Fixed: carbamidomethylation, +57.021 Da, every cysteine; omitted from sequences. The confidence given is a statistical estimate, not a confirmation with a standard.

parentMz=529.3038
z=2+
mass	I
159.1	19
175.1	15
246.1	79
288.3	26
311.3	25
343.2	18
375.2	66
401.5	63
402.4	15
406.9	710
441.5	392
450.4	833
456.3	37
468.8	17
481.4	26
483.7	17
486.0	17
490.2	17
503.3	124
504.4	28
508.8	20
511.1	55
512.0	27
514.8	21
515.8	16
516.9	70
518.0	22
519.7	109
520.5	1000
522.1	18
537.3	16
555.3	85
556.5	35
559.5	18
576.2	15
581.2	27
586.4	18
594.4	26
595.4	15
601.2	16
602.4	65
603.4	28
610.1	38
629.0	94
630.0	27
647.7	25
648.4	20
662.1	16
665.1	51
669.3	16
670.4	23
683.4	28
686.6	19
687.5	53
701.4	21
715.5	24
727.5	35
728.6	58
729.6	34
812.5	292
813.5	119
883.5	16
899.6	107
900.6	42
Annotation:
mz,ion
288.3,y2
375.2,y3
503.3,y4
602.4,y5
715.5,y6
812.5,y7
406.9,y7 2+
899.6,y8
450.4,y8 2+
246.1,b3
456.3,b5
555.3,b6
683.4,b7
883.5,b9
441.5,y8-H2O 2+
520.5,precursor-H2O 2+
504.4,y4 13C
556.5,b6 13C
603.4,y5 13C
813.5,y7 13C
900.6,y8 13C
Best candidate: SASPLVQSLR
Conf.: 0.99
Modified residues: none
Chemical formula: C45H80N14O15
Intensity explained: 76%
Bond coverage: 8 of 9
Source protein: Uncharacterized protein (CHLRE_13g578100v5, A0A2K3D060)
Measured neutral mass: 1056.593 Da
Residues the ladder does not order: S1-A2

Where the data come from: Sample organism: Chlamydomonas reinhardtii. Sample conditions: run type: fraction series; strain: UTEX 2337 (cell wall-less); material: whole cells; extract: nuclear extract (CelLytic PN kit); method: size exclusion fractionation (BioSep-SEC-s4000), Orbitrap Fusion; fraction: 27. The peptides come from proteins digested with trypsin. Fragment m/z values are accurate only to about 0.5.